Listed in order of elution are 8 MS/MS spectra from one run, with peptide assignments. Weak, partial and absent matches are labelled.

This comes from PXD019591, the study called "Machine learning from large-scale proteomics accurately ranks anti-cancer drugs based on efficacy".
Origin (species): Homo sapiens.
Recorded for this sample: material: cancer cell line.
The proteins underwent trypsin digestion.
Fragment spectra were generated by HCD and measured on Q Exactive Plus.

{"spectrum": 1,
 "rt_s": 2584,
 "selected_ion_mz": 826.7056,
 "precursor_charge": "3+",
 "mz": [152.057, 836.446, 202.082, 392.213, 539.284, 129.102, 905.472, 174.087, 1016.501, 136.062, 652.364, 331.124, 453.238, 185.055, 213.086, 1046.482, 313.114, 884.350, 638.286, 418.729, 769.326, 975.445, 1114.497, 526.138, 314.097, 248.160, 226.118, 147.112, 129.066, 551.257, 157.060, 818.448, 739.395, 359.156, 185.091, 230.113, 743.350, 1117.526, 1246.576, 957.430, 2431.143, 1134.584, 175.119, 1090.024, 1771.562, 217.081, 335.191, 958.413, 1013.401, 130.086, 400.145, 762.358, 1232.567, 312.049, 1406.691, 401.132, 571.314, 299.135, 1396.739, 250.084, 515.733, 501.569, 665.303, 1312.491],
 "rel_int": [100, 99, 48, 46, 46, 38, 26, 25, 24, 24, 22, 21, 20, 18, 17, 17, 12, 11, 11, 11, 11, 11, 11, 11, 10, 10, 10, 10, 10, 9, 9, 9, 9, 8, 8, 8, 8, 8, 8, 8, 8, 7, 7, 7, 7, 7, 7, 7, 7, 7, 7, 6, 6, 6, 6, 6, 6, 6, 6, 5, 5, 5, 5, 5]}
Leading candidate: NSESESNKVAAETQS[+79.9663]PSLFGSTK, probability 98%
Modified residues: phosphorylation on S15
Chemical formula: C99H161N28O44P
Mass error: -0.4 ppm
Bonds covered: 14 of 22
Taxon: Homo sapiens
Marked peaks: 129.102: y1-H2O+; 130.086: y1-NH3+; 147.112: y1+; 174.087: a2+; 185.055: b2-NH3+; 185.091: int PS; 202.082: b2+; 217.081: int SE; 230.113: int TQ; 248.160: y2+; 313.114: b3-H2O+; 314.097: b3-NH3+; 331.124: b3+; 335.191: y3+; 359.156: int ETQ; 392.213: y4+; 400.145: b4-H2O+; 401.132: b4-NH3+; 418.729: y8++; 453.238: y9-H3PO4++; 539.284: y5+; 652.364: y6+; 665.303: b13-H2O++; 739.395: y7+; 818.448: y8-H2O+; 836.446: y8+; 905.472: y9-H3PO4+; 957.430: b9-H2O+; 958.413: b9-NH3+; 975.445: b9+; 1046.482: b10+; 1090.024: y21-H3PO4++; 1114.497: y10-NH3+; 1117.526: b11+; 1134.584: y11-H3PO4+; 1232.567: y11+; 1246.576: b12+

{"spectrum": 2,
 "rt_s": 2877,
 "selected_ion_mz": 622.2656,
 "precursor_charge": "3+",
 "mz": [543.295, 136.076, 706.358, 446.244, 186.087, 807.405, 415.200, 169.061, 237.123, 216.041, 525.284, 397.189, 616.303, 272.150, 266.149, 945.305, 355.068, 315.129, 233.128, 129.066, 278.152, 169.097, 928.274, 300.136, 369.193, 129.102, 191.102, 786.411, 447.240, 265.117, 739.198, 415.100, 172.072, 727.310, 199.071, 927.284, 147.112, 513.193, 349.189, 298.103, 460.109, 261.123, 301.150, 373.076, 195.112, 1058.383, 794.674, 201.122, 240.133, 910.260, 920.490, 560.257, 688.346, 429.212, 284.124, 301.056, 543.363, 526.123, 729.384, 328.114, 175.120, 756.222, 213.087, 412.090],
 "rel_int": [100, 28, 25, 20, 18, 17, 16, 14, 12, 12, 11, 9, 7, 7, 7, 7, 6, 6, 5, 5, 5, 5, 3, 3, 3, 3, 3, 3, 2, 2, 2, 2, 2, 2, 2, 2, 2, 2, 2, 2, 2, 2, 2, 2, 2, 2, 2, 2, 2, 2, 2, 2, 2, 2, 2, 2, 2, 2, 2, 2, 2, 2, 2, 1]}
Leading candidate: GQESEY[+79.9663]GNITYPPAMK, probability 90%; alternatively GQES[+79.9663]EYGNITYPPAMK, probability 10%
The peaks do not settle the modification site.
Modified residues: phosphorylation on Y6
Chemical formula: C78H118N19O30PS
Mass error: -0.0 ppm
Bonds covered: 10 of 15
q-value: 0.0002
Taxon: Homo sapiens
Marked peaks, assuming the first: 129.102: y1-H2O+; 136.076: imm. Y; 147.112: y1+; 169.061: b2-NH3+; 169.097: int PA; 172.072: int GN; 186.087: b2+; 195.112: int PP; 216.041: imm. Y(ph); 237.123: int TY-CO; 261.123: y2-NH3+; 265.117: int TY; 266.149: int PPA; 272.150: y5++; 278.152: y2+; 298.103: b3-NH3+; 300.136: int PAM; 301.056: int Y[+79.9663]G; 315.129: b3+; 349.189: y3+; 397.189: int PPAM; 415.100: int Y[+79.9663]GN; 429.212: y4-NH3+; 446.244: y4+; 460.109: int SEY[+79.9663]; 513.193: b5-H2O+; 543.295: y5+; 706.358: y6+; 756.222: b6-H2O+; 807.405: y7+; 920.490: y8+; 927.284: b8-H2O+; 928.274: b8-NH3+; 945.305: b8+; 1058.383: b9+

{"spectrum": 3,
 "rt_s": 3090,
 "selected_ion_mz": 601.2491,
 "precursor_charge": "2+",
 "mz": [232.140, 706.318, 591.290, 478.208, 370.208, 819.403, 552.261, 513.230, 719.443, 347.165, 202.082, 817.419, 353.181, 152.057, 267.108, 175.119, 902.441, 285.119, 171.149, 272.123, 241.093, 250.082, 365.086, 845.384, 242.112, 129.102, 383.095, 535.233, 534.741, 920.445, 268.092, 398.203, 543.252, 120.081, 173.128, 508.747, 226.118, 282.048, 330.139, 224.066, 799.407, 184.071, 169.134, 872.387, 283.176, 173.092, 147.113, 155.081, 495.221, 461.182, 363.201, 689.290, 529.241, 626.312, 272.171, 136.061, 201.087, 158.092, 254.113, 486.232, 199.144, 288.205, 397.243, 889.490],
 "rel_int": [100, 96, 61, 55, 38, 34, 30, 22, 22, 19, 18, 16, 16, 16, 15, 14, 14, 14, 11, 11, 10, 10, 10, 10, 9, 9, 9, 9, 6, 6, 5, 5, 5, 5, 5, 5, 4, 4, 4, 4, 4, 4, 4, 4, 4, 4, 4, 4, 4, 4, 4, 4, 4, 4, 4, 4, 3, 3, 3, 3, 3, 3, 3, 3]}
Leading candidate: SNT[+79.9663]LDIMDGR, probability 50%; alternatively S[+79.9663]NTLDIMDGR, probability 50%
The peaks do not settle the modification site.
Taxon: Homo sapiens
Marked peaks, assuming the first: 158.092: y1-NH3+; 175.119: y1+; 184.071: b2-H2O+; 202.082: b2+; 232.140: y2+; 285.119: b3-H3PO4+; 330.139: y3-NH3+; 347.165: y3+; 365.086: b3-H2O+; 383.095: b3+; 398.203: b4-H3PO4+; 461.182: y4-NH3+; 478.208: y4+; 508.747: y9-H3PO4++; 513.230: b5-H3PO4+; 552.261: prec-H3PO4++; 591.290: y5+; 626.312: b6-H3PO4+; 689.290: y6-NH3+; 706.318: y6+; 819.403: y7+; 872.387: b8-H3PO4+; 902.441: y8-H3PO4+

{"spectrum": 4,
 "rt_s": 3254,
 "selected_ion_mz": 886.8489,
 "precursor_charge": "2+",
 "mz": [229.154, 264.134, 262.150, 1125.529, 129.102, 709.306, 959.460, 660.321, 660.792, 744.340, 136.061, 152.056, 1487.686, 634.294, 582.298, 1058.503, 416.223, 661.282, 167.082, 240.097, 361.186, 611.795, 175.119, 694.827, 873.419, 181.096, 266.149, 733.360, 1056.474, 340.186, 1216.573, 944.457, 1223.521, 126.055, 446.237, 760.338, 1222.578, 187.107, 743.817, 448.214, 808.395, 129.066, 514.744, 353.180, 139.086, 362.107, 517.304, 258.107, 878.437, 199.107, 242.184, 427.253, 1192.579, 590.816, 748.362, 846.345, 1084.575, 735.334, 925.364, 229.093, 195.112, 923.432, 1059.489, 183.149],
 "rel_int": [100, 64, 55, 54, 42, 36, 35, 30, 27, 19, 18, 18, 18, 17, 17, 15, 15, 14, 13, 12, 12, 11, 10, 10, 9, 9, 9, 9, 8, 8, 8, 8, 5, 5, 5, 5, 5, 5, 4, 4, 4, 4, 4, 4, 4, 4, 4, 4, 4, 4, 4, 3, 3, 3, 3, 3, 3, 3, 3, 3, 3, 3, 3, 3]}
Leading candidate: STS[+79.9663]PPPS[+79.9663]PEVWADSR, probability 85%; alternatively S[+79.9663]TSPPPS[+79.9663]PEVWADSR, probability 10%
The peaks do not settle the modification site.
Modified residues: phosphorylation on S3 and phosphorylation on S7
Chemical formula: C70H107N19O31P2
Mass error: -1.3 ppm
Bonds covered: 8 of 14
Taxon: Homo sapiens
Marked peaks, assuming the first: 175.119: y1+; 258.107: b3-H3PO4+; 262.150: y2+; 448.214: y4+; 514.744: y9-H3PO4++; 611.795: y11-H3PO4++; 634.294: y5+; 660.321: y12-H3PO4++; 709.306: y12++; 733.360: y6+; 743.817: y13-H3PO4++; 959.460: y8+; 1125.529: y10-H3PO4+; 1222.578: y11-H3PO4+; 1223.521: y10+

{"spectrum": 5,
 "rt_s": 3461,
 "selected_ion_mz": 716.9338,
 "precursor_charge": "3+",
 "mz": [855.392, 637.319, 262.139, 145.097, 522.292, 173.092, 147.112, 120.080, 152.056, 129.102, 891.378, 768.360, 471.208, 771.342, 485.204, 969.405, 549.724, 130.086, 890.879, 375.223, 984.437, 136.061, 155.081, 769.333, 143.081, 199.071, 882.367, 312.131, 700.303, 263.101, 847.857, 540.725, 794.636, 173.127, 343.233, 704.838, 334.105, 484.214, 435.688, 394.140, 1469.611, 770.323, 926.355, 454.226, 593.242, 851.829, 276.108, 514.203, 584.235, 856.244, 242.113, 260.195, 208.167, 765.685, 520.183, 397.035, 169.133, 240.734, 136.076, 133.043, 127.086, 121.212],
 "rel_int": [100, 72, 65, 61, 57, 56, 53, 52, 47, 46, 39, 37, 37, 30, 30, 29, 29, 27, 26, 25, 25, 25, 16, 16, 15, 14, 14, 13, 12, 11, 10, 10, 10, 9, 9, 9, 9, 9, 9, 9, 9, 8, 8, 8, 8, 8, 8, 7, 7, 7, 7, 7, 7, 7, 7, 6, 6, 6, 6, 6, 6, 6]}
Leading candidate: ATSSHFS[+79.9663]AS[+79.9663]EESMDFLDK, probability 85%; alternatively ATSS[+79.9663]HFSAS[+79.9663]EESMDFLDK, probability 5%; alternatively ATS[+79.9663]SHFSAS[+79.9663]EESMDFLDK, probability 5%
The peaks do not settle the modification site.
Modified residues: phosphorylation on S7 and phosphorylation on S9
Chemical formula: C84H127N21O39P2S
Mass error: -0.0 ppm
Bonds covered: 10 of 17
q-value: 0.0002
Taxon: Homo sapiens
Marked peaks, assuming the first: 120.080: imm. F; 129.102: y1-H2O+; 130.086: y1-NH3+; 145.097: a2+; 147.112: y1+; 155.081: b2-H2O+; 173.092: b2+; 242.113: b3-H2O+; 262.139: y2+; 263.101: int DF; 312.131: int SSH; 334.105: int SMD; 375.223: y3+; 394.140: int MDF; 484.214: b5+; 522.292: y4+; 637.319: y5+; 700.303: b7-H3PO4+; 768.360: y6+; 771.342: b8-H3PO4+; 855.392: y7+; 984.437: y8+

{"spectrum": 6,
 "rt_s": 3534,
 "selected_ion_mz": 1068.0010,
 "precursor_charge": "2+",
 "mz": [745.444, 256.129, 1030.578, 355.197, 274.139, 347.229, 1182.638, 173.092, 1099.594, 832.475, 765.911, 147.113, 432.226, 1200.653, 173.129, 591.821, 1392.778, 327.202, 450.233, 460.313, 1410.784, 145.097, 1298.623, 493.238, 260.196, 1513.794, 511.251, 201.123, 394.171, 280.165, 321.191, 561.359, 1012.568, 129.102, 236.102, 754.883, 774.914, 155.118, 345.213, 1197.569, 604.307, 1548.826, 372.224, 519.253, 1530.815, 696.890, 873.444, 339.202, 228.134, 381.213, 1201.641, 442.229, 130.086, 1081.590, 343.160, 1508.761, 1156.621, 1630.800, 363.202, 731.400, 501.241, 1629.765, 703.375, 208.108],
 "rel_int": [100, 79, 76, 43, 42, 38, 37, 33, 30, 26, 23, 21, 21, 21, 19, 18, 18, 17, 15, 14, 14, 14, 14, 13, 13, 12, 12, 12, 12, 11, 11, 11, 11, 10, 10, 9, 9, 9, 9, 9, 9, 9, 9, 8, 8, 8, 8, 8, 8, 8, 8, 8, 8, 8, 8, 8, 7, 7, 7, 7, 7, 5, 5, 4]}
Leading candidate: TATVSS[+79.9663]PLTS[+79.9663]PTSPSTLSLK, probability 60%; alternatively TATVS[+79.9663]SPLTS[+79.9663]PTSPSTLSLK, probability 35%
The peaks do not settle the modification site.
Taxon: Homo sapiens
Marked peaks, assuming the first: 129.102: y1-H2O+; 130.086: y1-NH3+; 145.097: a2+; 147.113: y1+; 173.092: b2+; 173.129: int TV-CO; 201.123: int TV; 256.129: b3-H2O+; 260.196: y2+; 274.139: b3+; 347.229: y3+; 355.197: b4-H2O+; 442.229: b5-H2O+; 460.313: y4+; 561.359: y5+; 745.444: y7+; 754.883: y14++; 832.475: y8+; 1012.568: y10-H2O+; 1030.578: y10+; 1099.594: y11-H3PO4+; 1197.569: y11+; 1200.653: y12-H3PO4+; 1298.623: y12+; 1410.784: y14-H3PO4+; 1508.761: y14+

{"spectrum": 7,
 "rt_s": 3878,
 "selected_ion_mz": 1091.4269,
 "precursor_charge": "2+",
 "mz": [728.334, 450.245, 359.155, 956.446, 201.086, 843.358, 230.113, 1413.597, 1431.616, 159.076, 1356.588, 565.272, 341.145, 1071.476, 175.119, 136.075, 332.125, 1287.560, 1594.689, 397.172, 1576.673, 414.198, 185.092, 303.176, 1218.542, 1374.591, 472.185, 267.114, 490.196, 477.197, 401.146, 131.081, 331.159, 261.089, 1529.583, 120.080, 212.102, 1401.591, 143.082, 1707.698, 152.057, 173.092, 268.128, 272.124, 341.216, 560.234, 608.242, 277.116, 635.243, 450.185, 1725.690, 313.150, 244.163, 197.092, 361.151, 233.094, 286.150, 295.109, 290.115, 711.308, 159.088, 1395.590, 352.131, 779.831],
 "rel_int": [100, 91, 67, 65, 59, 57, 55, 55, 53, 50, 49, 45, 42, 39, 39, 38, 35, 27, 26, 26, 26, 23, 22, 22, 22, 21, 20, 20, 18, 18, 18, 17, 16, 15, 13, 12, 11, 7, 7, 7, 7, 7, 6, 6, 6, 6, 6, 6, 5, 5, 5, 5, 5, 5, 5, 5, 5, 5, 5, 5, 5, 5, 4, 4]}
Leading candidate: SAAEMYGSS[+79.9663]FDLDYDFQR, probability 90%; alternatively SAAEMYGS[+79.9663]SFDLDYDFQR, probability 10%
The peaks do not settle the modification site.
Modified residues: phosphorylation on S9
Chemical formula: C92H129N22O36PS
Mass error: -0.3 ppm
Bonds covered: 14 of 17
Taxon: Homo sapiens
Marked peaks, assuming the first: 120.080: imm. F; 131.081: a2+; 136.075: imm. Y; 143.082: int AA; 159.076: b2+; 173.092: int AE-CO; 175.119: y1+; 201.086: int AE; 212.102: b3-H2O+; 230.113: b3+; 233.094: int EM-CO; 261.089: int EM; 267.114: int MY-CO; 272.124: int AAE; 286.150: y2-NH3+; 295.109: int MY; 303.176: y2+; 331.159: a4+; 332.125: int AEM; 341.145: b4-H2O+; 352.131: int MYG; 359.155: b4+; 450.245: y3+; 472.185: b5-H2O+; 490.196: b5+; 565.272: y4+; 635.243: b6-H2O+; 711.308: y5-NH3+; 728.334: y5+; 843.358: y6+; 956.446: y7+; 1071.476: y8+; 1218.542: y9+; 1287.560: y10-H3PO4+; 1374.591: y11-H3PO4+; 1431.616: y12-H3PO4+; 1529.583: y12+; 1594.689: y13-H3PO4+

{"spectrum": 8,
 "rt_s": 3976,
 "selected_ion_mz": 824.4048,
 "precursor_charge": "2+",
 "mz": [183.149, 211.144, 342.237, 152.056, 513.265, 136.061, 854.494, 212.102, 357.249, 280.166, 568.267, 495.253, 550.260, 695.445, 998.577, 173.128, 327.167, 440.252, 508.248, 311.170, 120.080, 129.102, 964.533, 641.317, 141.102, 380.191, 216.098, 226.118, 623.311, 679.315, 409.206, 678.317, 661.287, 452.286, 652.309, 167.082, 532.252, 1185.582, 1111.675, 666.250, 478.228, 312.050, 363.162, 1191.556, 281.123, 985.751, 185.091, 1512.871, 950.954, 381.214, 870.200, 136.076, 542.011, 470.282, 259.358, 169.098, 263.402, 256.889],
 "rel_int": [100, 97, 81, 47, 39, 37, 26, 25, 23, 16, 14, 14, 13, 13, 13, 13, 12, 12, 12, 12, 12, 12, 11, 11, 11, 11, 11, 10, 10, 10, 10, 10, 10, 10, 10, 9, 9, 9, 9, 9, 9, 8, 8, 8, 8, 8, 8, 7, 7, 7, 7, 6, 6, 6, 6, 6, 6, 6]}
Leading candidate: not identified